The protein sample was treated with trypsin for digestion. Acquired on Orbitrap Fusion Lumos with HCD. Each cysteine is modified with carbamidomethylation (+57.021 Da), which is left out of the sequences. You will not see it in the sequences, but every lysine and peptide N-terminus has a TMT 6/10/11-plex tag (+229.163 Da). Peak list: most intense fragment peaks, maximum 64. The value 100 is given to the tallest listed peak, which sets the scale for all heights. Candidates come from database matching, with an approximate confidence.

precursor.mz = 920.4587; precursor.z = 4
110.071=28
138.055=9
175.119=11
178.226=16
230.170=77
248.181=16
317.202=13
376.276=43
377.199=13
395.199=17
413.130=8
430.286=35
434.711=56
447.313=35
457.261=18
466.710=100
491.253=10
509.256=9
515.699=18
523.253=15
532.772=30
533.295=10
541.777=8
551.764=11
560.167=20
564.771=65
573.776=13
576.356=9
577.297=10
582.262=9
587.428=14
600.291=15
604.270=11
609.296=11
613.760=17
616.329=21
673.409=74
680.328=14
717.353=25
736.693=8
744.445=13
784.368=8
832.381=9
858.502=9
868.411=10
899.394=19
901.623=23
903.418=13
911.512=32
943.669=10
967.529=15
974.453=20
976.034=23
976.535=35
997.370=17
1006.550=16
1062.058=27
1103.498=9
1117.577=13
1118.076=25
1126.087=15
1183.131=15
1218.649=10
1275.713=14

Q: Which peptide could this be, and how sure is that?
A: SFS[+79.9663]M[+15.9949]HDLTAIQGDEPVGHRPYQTLPEAK [probable] or S[+79.9663]FSM[+15.9949]HDLTAIQGDEPVGHRPYQTLPEAK [outside chance]

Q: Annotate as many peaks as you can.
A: 110.071: imm. H, 230.170: cleaved tag, 317.202: b1, 376.276: y1, 430.286: y2-NH3, 447.313: y2, 466.710: b6-H3PO4++, 515.699: b6++, 523.253: b7-H3PO4++, 533.295: b3-H3PO4, 573.776: b8-H3PO4++, 576.356: y3, 609.296: b9-H3PO4++, 613.760: b8-H2O++, 673.409: y4, 680.328: b4-H3PO4, 911.512: y14++, 967.529: y15-NH3++, 976.034: y15++, 976.535: y15++ iso1, 1062.058: y17++, 1117.577: y18-NH3++, 1118.076: y18-NH3++ iso1, 1126.087: y18++, 1275.713: y9